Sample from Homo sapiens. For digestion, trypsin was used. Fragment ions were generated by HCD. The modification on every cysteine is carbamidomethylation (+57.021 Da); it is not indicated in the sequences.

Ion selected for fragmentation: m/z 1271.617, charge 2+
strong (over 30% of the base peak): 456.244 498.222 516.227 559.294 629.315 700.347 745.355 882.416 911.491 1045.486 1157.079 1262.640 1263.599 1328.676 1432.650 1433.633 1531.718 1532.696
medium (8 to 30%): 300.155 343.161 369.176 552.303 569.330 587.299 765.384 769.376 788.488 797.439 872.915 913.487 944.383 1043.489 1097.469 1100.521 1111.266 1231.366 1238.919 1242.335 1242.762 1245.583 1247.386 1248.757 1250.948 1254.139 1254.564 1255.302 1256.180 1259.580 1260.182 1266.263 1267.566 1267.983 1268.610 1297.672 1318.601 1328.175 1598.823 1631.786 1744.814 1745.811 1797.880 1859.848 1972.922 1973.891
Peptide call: LDINLLDNVVNCLYHGEGAQQR via the M+1 peak (prob. 90%)
Mods: only the fixed ones; Molecular formula: C108H173N33O36S; Bonds covered: 14 of 21; Protein match: Exportin-1 (XPO1, O14980); Location: 23-44; Protein's organism: Homo sapiens; Residues the ladder does not order: L1-D2, C12-L13, G16-E17, G18-R22
Explained peaks:
559.294  y5
745.355  y7
882.416  y8
1045.486  y9
1318.601  y11
1432.650  y12
1531.718  y13
1744.814  y15
872.915  y15^2
1859.848  y16
1972.922  y17
1100.521  y19^2
1157.079  y20^2
456.244  b4
569.330  b5
797.439  b7
911.491  b8
552.303  b5-NH3
1262.640  precursor-NH3^2
343.161  internal DIN
1745.811  y15 M+1